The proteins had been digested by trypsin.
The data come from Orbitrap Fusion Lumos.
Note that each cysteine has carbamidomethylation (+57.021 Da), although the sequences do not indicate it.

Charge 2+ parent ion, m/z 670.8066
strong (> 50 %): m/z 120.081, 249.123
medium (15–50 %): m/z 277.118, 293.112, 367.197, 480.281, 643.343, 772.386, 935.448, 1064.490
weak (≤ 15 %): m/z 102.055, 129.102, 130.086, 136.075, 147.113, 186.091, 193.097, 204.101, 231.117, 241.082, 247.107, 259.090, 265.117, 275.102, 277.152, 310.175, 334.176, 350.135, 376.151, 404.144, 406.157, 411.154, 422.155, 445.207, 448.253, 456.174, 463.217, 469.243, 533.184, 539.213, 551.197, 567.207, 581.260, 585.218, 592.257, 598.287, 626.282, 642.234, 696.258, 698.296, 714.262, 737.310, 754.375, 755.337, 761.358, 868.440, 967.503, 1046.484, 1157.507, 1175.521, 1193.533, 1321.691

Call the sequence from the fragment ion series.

Precursor at m/z 670.8066 and 2+, hence neutral mass 1339.599 Da.

y ions read from the C-terminal end; the starting point is water plus a proton (19.018):
y1 147.113: +128.095 = K
y2 310.175: +163.062 = Y
y3 367.197: +57.022 = G
y4 480.281: +113.084 = L/I
y5 643.343: +163.062 = Y
y6 772.386: +129.043 = E
y7 935.448: +163.062 = Y
y8 1064.490: +129.042 = E
y9 1193.533: +129.043 = E
Gap from the last y ion to MH+: 147.07 = F

b ladder as read from the N-terminus, with a proton (1.007) as the base:
b2 277.118: +276.111 = a gap that may be E + F (this step gives no order)
b3 406.157: +129.039 = E

The peptide assignment is FEEYEYLGYK, for which the calculated mass is 1339.597 Da. Telling L from I takes more than these masses.

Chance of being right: 0.99
Annotation: 102.055 imm E | 120.081 imm F | 129.102 y1-H2O | 130.086 y1-NH3 | 136.075 imm Y | 147.113 y1 | 241.082 internal EE-H2O | 249.123 a2 | 259.090 internal EE | 265.117 internal EY-CO | 275.102 internal EY-H2O | 277.118 b2 | 277.152 internal YL | 293.112 internal EY | 310.175 y2 | 334.176 internal YLG | 367.197 y3 | 404.144 internal EEY-H2O | 406.157 b3 | 422.155 internal EEY | 456.174 internal YEY | 463.217 internal EYLG | 480.281 y4 | 551.197 internal EEYE | 585.218 internal EYEY | 643.343 y5 | 754.375 y6-H2O | 772.386 y6 | 935.448 y7 | 1046.484 y8-H2O | 1064.490 y8 | 1175.521 y9-H2O | 1193.533 y9